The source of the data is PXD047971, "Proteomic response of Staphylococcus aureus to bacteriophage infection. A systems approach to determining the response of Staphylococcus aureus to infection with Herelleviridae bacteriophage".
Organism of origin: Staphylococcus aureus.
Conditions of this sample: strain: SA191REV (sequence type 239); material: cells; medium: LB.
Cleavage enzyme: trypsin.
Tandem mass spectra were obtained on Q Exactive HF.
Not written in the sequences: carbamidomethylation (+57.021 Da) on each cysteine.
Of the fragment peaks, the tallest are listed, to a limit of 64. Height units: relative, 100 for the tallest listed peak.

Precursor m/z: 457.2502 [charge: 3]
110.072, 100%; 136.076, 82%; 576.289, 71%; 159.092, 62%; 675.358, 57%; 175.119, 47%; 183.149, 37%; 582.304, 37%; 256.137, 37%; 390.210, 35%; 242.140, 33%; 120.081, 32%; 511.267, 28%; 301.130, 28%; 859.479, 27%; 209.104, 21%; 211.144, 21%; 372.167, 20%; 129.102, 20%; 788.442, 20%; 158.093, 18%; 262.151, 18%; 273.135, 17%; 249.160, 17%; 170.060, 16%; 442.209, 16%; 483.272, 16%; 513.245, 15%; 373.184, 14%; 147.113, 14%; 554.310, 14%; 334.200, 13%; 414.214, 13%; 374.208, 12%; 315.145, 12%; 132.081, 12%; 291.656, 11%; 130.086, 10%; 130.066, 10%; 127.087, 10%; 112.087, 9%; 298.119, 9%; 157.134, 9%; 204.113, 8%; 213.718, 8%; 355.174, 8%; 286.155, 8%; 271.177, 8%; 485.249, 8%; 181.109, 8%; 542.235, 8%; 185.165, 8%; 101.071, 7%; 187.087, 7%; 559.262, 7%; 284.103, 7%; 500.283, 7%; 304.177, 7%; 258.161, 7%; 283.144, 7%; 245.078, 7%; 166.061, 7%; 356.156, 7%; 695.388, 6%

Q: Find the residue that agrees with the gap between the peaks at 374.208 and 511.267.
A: The distance between the peaks is 137.059, which fits the residue mass of histidine (H), 137.059.

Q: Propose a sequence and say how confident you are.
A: {"PIYHAIVWQSR": "99%"}

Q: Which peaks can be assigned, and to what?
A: 110.07 [imm. H]; 136.08 [imm. Y]; 576.29 [y4+]; 159.09 [imm. W]; 675.36 [y5+]; 175.12 [y1+]; 183.15 [a2+]; 582.30 [b5+]; 256.14 [b4++]; 390.21 [y3+]; 511.27 [b4+]; 301.13 [internal YH]; 859.48 [y7+]; 209.10 [internal HA]; 211.14 [b2+]; 372.17 [internal YHA]; 788.44 [y6+]; 158.09 [y1-NH3+]; 262.15 [y2+]; 273.14 [internal YH-CO]; 483.27 [a4+]; 373.18 [y3-NH3+]; 554.31 [a5+]; 414.21 [internal IYH]; 374.21 [b3+]; 315.15 [internal WQ]; 291.66 [b5++]; 112.09 [imm. R-NH3]; 286.16 [internal VW]; 485.25 [internal IYHA]; 181.11 [internal HA-CO]; 101.07 [imm. Q]; 559.26 [y4-NH3+]; 258.16 [internal VW-CO]; 695.39 [b6+]

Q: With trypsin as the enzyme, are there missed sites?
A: None.

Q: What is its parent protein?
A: Glycerol kinase (glpK, P63741), residues 95 to 105.

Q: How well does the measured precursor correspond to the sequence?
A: A theoretical m/z of 457.2507 puts the error at -1.1 ppm.

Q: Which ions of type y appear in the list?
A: y1, y2, y3, y4, y5, y6 and y7.